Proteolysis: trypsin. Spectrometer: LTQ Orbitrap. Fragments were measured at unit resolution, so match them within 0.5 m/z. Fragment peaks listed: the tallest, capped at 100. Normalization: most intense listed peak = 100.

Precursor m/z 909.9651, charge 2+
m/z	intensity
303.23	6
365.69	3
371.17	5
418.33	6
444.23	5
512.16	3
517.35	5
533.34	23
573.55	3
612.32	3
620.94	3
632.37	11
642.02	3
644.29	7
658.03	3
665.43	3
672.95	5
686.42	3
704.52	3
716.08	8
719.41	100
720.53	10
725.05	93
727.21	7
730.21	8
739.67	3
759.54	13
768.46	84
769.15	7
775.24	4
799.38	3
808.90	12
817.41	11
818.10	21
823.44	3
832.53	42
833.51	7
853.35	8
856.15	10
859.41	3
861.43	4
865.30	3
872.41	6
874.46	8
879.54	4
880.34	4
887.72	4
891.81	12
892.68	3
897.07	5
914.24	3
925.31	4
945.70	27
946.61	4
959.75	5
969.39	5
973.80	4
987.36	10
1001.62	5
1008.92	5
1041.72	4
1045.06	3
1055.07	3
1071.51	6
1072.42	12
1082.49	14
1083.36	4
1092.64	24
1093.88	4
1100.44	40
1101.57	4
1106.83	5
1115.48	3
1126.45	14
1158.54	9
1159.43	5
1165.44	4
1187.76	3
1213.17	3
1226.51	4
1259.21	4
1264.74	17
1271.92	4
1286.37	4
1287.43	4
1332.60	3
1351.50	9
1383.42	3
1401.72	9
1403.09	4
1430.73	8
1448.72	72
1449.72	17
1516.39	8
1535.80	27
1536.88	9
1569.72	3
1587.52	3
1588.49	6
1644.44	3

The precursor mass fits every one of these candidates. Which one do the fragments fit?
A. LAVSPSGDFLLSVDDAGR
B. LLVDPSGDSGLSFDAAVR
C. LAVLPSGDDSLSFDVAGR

A, namely LAVSPSGDFLLSVDDAGR.

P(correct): 0.99
Ion assignments:
y3: 303.23
y4: 418.33
y5: 533.34
b7: 612.32
y6: 632.37
y14-18^2+: 716.08
y7: 719.41
y7 isotope: 720.53
y14^2+: 725.05
y15-18^2+: 759.54
y15^2+: 768.46
y16^2+: 818.10
y8: 832.53
y8 isotope: 833.51
b9: 874.46
y9: 945.70
y9 isotope: 946.61
y10: 1092.64
b12: 1187.76
y12: 1264.74
b14: 1401.72
y14-18: 1430.73
y14: 1448.72
y14 isotope: 1449.72
y15: 1535.80
y15 isotope: 1536.88